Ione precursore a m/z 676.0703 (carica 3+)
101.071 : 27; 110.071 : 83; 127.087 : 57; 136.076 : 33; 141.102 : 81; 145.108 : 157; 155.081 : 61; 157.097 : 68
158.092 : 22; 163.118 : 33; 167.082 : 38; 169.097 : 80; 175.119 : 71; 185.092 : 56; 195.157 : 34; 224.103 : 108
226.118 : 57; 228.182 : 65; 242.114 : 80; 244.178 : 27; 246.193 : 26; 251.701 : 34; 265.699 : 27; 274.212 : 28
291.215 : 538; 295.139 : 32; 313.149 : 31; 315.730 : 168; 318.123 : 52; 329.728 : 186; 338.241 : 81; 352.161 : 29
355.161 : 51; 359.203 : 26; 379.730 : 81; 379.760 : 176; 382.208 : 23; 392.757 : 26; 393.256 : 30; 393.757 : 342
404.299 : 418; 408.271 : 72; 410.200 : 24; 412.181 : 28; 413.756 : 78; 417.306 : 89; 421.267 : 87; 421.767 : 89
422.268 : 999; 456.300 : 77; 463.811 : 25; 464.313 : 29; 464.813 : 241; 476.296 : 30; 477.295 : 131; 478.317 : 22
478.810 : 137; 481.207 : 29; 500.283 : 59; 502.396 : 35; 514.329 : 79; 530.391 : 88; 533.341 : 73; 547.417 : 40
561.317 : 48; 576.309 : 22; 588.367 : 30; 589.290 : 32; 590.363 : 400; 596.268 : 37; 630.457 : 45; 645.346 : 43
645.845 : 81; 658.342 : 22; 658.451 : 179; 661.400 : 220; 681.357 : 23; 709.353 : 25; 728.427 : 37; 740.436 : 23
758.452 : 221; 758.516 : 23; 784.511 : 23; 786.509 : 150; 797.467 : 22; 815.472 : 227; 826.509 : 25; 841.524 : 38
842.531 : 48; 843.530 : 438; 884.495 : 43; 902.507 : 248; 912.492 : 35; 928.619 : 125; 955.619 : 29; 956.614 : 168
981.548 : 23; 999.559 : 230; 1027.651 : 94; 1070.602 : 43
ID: (itraq4)-K(itraq4)LQQGIAPSGPAGELK(itraq4) - near certain, 99%
PTMs: an iTRAQ 4-plex tag on the N-terminus, an iTRAQ 4-plex tag on K1 and an iTRAQ 4-plex tag on K16
Mass error: -2.8 ppm
Share of listed intensity explained: 74%
Cleavages seen: 15 of 15
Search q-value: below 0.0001
Protein: Nucleobindin-2 (Nucb2, P81117)
Residues: 400-415
Order not shown by the fragments: none
Marked peaks:
101.071: imm(Q)
127.087: int GP-CO
141.102: int AP-CO
145.108: intact tag
155.081: int GP
157.097: int PS-CO
167.082: int PS-H2O
169.097: int AP
185.092: int PS
224.103: int PSG-H2O
226.118: int GPA
242.114: int PSG
265.699: b2^2+
291.215: y1
313.149: int APSG
329.728: b3^2+
355.161: int PAGE
379.730: y6^2+
393.757: b4^2+
404.299: y2
410.200: int PSGPA
413.756: b5-NH3^2+
417.306: b1
422.268: b5^2+
478.810: b6^2+
500.283: y9^2+
502.396: a2
514.329: b7^2+
530.391: b2
533.341: y3
590.363: y4
630.457: a3
658.451: b3
661.400: y5
740.436: y6-H2O
758.452: y6
758.516: a4
786.509: b4
797.467: y7-H2O
815.472: y7
826.509: b5-NH3
843.530: b5
884.495: y8-H2O
902.507: y8
928.619: a6
956.614: b6
981.548: y9-H2O
999.559: y9
1027.651: b7
1070.602: y10

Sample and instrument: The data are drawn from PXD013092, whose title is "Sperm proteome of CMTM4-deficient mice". The sample material stems from Mus musculus. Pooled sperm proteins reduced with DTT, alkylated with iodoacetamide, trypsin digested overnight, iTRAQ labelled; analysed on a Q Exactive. Conditions of this sample: material: sperm; itraq mix: Cmtm4 knockout and wild type. Digestion enzyme: trypsin. Spectra from Q Exactive.